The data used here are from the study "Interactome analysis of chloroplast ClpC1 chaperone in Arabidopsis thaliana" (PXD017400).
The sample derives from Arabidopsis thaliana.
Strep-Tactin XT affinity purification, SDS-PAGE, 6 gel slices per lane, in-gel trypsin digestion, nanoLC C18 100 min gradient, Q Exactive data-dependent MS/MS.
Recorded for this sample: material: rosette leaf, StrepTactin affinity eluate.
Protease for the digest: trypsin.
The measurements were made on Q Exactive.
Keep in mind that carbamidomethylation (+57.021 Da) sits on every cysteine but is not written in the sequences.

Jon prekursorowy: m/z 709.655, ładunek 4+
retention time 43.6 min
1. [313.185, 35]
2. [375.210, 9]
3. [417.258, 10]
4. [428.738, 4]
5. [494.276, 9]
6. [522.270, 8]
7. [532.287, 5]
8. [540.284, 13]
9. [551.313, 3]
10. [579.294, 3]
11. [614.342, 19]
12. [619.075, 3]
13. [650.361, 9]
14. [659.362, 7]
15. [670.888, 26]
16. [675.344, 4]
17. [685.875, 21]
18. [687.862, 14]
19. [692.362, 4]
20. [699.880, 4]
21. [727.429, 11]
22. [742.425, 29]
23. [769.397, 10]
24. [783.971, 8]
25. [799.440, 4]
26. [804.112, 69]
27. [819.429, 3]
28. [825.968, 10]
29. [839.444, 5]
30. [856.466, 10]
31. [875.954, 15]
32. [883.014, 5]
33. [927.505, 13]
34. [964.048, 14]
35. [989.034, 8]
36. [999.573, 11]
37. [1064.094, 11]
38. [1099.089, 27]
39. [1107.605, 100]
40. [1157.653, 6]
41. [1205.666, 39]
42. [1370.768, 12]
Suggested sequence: IAQIPVSEAYLGRVINALANPIDGRGK
Conf.: firm
Modified residues: none | Share of listed intensity explained: 63% | Bond coverage: 13 of 26 | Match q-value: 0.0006 | Source protein: ATP synthase subunit alpha, chloroplastic (atpA, P56757) | Residues: 95-121 | Species: Arabidopsis thaliana | Neutral mass: 2834.591 Da
Peak labels: 417.258 (y4), 532.287 (y5), 742.425 (y7), 856.466 (y8), 428.738 (y8++), 927.505 (y9), 825.968 (y16++), 964.048 (y18++), 999.573 (y19++), 1064.094 (y20++), 1107.605 (y21++), 1205.666 (y23++), 804.112 (y23+++), 313.185 (b3), 699.880 (b13++), 839.444 (y8-NH3), 1099.089 (y21-NH3++)